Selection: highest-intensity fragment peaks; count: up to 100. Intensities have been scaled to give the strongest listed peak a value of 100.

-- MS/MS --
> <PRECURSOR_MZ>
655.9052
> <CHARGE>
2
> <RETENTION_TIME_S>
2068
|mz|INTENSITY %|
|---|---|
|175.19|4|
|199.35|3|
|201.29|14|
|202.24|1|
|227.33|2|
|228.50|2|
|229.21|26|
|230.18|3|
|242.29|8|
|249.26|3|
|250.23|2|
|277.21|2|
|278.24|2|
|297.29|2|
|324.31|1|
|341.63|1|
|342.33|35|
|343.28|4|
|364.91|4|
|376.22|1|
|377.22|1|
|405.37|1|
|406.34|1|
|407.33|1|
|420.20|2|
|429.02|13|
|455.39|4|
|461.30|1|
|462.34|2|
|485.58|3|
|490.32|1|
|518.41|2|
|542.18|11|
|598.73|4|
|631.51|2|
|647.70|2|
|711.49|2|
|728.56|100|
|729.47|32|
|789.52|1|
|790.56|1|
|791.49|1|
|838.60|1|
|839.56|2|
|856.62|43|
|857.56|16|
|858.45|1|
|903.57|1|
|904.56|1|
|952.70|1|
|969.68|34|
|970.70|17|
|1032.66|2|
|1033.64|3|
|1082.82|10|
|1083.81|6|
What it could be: {"DIIIKPIITER": 0.99}
Modified residues: none
Mass error: -0.8 ppm
Backbone bonds with an ion: 8 of 10
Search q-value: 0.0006
Observed mass: 1309.796 Da
Identified fragments:
y1 175.19
y4 518.41
y5 631.51
y6 728.56
y6(2+) 364.91
y7 856.62
y7(2+) 429.02
y8 969.68
y8(2+) 485.58
y9 1082.82
y9(2+) 542.18
y10(2+) 598.73
b2 229.21
b3 342.33
b4 455.39
y6-NH3 711.49
y7-NH3 839.56
a2 201.29
y6 iso1 729.47
y7 iso1 857.56
y8 iso1 970.70
y9 iso1 1083.81

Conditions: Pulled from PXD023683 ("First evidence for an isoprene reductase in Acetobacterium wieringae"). The sample: organism: enrichment culture (Acetobacterium wieringae and Comamonas sp.); material: cells; medium: H2/bicarbonate minimal medium; treatment: isoprene; time: 10 days. Enzyme used for proteolysis: trypsin. Instrument: Orbitrap Fusion Lumos, HCD. Fragment m/z values are accurate only to about 0.5.